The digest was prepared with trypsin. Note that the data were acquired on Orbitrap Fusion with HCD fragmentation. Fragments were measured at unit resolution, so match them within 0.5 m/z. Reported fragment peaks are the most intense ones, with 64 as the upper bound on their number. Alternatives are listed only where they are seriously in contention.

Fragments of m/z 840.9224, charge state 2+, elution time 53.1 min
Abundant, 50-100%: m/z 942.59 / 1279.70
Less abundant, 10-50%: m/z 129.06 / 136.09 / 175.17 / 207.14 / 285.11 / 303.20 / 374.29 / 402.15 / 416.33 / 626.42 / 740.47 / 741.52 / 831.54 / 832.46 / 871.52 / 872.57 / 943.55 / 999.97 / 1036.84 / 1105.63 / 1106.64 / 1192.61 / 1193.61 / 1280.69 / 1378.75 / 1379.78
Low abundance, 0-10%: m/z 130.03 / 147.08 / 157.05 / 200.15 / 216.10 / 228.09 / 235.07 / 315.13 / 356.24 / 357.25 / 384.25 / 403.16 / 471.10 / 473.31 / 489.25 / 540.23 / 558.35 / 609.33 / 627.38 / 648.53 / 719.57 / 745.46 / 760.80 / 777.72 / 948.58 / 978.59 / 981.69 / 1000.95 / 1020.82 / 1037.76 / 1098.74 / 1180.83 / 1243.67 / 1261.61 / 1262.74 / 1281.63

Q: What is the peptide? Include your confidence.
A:
* SSQVSSYAMNPLLQR, 0.99

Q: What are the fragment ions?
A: Imm-Y (136.09), a2 (147.08), b2-H2O (157.05), y1 or b2 (175.17), b3-H2O (285.11), y2 or b3 (303.20), a4 (374.29), b4-H2O (384.25), b4 (402.15), b4 13C (403.16), y3 (416.33), b5 (489.25), b6-H2O (558.35), y5-NH3 (609.33), y5 (626.42), y5 13C (627.38), y6 (740.47), y6 13C (741.52), y7 (871.52), y7 13C (872.57), y8 (942.59), y8 13C (943.55), y9 (1105.63), y9 13C (1106.64), y10 (1192.61), y10 13C (1193.61), y11-H2O (1261.61), y11-NH3 (1262.74), y11 (1279.70), y11 13C (1280.69), y12 or b13 (1378.75)

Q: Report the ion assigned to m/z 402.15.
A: m/z 402.15 corresponds to b4, i.e. the first 4 residues (SSQV), charge 1+.